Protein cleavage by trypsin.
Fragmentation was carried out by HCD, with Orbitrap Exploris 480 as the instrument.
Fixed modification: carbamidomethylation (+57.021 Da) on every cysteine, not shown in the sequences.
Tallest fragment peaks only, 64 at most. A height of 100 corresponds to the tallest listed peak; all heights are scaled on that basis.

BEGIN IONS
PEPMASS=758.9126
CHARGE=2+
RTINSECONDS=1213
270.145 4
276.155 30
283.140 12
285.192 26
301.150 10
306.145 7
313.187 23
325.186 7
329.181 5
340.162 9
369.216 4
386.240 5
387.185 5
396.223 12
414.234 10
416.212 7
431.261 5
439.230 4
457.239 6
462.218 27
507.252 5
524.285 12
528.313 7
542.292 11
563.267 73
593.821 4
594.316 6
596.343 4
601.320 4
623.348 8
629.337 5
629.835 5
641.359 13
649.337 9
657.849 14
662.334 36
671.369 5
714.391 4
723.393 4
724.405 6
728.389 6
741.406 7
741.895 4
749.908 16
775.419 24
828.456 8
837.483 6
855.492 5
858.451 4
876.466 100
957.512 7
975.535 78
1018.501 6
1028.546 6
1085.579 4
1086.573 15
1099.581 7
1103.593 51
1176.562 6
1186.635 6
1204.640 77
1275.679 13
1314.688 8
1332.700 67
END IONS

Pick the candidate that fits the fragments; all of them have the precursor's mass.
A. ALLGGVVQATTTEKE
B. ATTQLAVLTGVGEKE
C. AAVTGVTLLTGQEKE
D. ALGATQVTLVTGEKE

D, sequence ALGATQVTLVTGEKE. Totals of matched b and y ions: 3 for A, 3 for B, 3 for C and 17 for D.

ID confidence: 99%
Assigned peaks:
276.155,y(2)
283.140,internal ATQ-H2O
285.192,a(4)
301.150,internal ATQ
313.187,b(4)
329.181,internal TQV
386.240,a(5)
387.185,y(3)-H2O
396.223,b(5)-H2O
414.234,b(5)
416.212,internal TGEK
462.218,y(4)
524.285,b(6)-H2O
542.292,b(6)
563.267,y(5)
593.821,y(11)-H2O++
594.316,y(11)-NH3++
623.348,b(7)-H2O
629.337,y(12)-H2O++
629.835,y(12)-NH3++
641.359,b(7)
657.849,y(13)-H2O++
662.334,y(6)
714.391,y(14)-H2O++
723.393,y(14)++
749.908,precursor-H2O++
775.419,y(7)
837.483,b(9)-H2O
855.492,b(9)
858.451,y(8)-H2O
876.466,y(8)
975.535,y(9)
1085.579,y(10)-H2O
1086.573,y(10)-NH3
1103.593,y(10)
1186.635,y(11)-H2O
1204.640,y(11)
1275.679,y(12)
1314.688,y(13)-H2O
1332.700,y(13)